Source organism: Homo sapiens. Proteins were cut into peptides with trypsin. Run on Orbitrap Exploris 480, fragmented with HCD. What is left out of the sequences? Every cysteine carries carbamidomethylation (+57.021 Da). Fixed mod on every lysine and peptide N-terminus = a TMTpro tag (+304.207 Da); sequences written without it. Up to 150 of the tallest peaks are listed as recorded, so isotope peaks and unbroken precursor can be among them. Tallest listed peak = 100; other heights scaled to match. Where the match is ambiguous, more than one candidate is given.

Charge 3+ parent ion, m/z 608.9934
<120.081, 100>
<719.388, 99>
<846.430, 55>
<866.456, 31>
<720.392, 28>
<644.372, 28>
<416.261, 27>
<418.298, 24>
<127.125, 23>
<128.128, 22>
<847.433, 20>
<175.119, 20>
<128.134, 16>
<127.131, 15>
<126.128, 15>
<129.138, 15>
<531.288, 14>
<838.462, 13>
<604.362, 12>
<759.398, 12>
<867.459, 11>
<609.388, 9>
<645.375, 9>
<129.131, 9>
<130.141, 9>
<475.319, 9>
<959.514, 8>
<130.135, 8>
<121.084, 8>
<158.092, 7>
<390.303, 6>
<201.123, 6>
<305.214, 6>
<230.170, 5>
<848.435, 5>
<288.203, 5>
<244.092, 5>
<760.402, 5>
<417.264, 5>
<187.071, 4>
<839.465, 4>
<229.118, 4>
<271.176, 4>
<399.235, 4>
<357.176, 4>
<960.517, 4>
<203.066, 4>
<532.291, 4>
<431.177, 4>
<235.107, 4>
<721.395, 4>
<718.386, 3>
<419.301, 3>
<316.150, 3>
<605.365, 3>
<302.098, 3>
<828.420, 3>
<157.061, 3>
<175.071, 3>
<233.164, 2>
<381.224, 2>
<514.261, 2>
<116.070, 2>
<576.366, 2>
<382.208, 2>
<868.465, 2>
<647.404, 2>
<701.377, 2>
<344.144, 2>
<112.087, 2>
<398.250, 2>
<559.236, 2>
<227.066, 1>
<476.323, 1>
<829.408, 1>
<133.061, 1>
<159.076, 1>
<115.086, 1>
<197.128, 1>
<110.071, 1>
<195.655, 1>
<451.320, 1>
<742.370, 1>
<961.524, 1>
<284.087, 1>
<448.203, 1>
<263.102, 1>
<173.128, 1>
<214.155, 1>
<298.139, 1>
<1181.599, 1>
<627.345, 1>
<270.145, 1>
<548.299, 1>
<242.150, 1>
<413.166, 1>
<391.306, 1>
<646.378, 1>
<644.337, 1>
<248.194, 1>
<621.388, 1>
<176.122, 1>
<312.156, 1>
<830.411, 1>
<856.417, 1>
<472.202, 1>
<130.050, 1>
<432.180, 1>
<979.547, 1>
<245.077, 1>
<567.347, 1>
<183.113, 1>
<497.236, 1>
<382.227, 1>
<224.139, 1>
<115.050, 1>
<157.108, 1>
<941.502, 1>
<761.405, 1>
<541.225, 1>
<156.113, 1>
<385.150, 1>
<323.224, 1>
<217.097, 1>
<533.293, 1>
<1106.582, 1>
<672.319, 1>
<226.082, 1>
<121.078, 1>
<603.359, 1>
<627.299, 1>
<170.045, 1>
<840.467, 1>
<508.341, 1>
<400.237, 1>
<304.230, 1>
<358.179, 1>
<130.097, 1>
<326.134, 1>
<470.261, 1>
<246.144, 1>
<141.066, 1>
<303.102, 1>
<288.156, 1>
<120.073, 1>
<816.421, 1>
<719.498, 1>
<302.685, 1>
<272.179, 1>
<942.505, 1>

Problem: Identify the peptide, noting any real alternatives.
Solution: IGEDFISDLDQLR
Match confidence: very high, 99%

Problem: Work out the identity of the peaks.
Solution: R-NH3 immonium = 112.087, F immonium = 120.081, F immonium isotope = 121.084, tag reporter = 126.128, tag reporter = 127.125, tag reporter = 127.131, tag reporter = 128.128, tag reporter = 128.134, tag reporter = 129.131, tag reporter = 129.138, tag reporter = 130.135, tag reporter = 130.141, y1-H2O = 157.108, y1-NH3 = 158.092, int GE-CO = 159.076, int IS-CO = 173.128, int SD-CO = 175.071, y1 = 175.119, y1 isotope = 176.122, int IS-H2O = 183.113, int GE = 187.071, int IS = 201.123, int SD = 203.066, int QL-CO = 214.155, int ED-H2O = 227.066, int DL = 229.118, int DF-CO = 235.107, int QL = 242.150, int DQ = 244.092, int ED = 245.077, int DF = 263.102, y2-NH3 = 271.176, y2-NH3 isotope = 272.179, int GED-H2O = 284.087, y2 = 288.203, int ISD-H2O = 298.139, int GED = 302.098, int GED isotope = 303.102, whole tag = 305.214, int ISD = 316.150, int DLD = 344.144, int LDQ = 357.176, int LDQ isotope = 358.179, a1 = 390.303, a1 isotope = 391.306, y3-H2O = 398.250, y3-NH3 = 399.235, y3-NH3 isotope = 400.237, y3 = 416.261, y3 isotope = 417.264, b1 = 418.298, b1 isotope = 419.301, int SDLD = 431.177, int SDLD isotope = 432.180, int LDQL = 470.261, int DLDQ = 472.202, b2 = 475.319, b2 isotope = 476.323, y4-NH3 = 514.261, y4 = 531.288, y4 isotope = 532.291, y4 2nd isotope = 533.293, a3 = 576.366, b3 = 604.362, b3 isotope = 605.365, y5-NH3 = 627.345, y5 = 644.372, y5 isotope = 645.375, y5 2nd isotope = 646.378, b4-H2O = 701.377, b4 = 719.388, b4 isotope = 720.392, b4 2nd isotope = 721.395, y6-NH3 = 742.370, y6 = 759.398, y6 isotope = 760.402, y6 2nd isotope = 761.405, y7-H2O = 828.420, y7-NH3 = 829.408, y7-NH3 isotope = 830.411, a5 = 838.462, a5 isotope = 839.465, a5 2nd isotope = 840.467, y7 = 846.430, y7 isotope = 847.433, y7 2nd isotope = 848.435, b5 = 866.456, b5 isotope = 867.459, b5 2nd isotope = 868.465, y8-H2O = 941.502, y8-H2O isotope = 942.505, y8 = 959.514, y8 isotope = 960.517, y8 2nd isotope = 961.524, b6 = 979.547, y9 = 1106.582, b8 = 1181.599